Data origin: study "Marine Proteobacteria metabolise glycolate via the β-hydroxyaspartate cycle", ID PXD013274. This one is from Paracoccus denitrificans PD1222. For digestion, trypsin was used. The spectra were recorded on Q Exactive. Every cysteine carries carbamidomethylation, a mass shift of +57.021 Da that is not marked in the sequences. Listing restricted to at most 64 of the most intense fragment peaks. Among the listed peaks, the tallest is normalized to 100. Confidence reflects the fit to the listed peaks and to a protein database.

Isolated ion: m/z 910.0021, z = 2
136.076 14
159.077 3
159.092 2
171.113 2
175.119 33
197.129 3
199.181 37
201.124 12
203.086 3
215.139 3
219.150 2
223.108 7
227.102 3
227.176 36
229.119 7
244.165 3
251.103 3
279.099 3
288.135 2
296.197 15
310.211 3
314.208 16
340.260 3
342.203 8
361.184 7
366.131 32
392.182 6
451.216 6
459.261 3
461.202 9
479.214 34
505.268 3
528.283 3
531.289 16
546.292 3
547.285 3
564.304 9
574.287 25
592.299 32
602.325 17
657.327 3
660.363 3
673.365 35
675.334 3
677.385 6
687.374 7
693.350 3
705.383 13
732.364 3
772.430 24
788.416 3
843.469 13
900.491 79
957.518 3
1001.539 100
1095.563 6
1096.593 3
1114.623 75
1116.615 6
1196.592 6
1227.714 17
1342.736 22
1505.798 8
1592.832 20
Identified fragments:
mz,ion
175.119,y1 +R
361.184,y3 +AD
531.289,y5 +GL
602.325,y6 +A
673.365,y7 +A
772.430,y8 +V
843.469,y9 +A
900.491,y10 +G
1001.539,y11 +T
1114.623,y12 +L
1227.714,y13 +I
1342.736,y14 +D
1505.798,y15 +Y
1592.832,y16 +S
227.176,b2 +IL
314.208,b3 +S
592.299,b5 +YD
705.383,b6 +I
296.197,b3-18
459.261,b4-18
574.287,b5-18
687.374,b6-18
199.181,a2
564.304,a5
677.385,a6
159.077,internal-TG
171.113,internal-AV
197.129,internal-LT-18
201.124,internal-LS
215.139,internal-LT
223.108,internal-SY-28
229.119,internal-DI
251.103,internal-SY
279.099,internal-YD
342.203,internal-DIL
366.131,internal-SYD
392.182,internal-YDI
479.214,internal-LSYD
505.268,internal-YDIL
136.076,imm(Y)
Proposed sequence: ILSYDILTGAVAAGLADR (high)
Elemental formula: C81H135N21O26
Mass error: +0.5 ppm
Explained intensity: 90%
From protein: dihydroneopterin aldolase (Pden_0543, A1AZG1)
Species: Paracoccus denitrificans
Residues the ladder does not order: G14-L15, A16-D17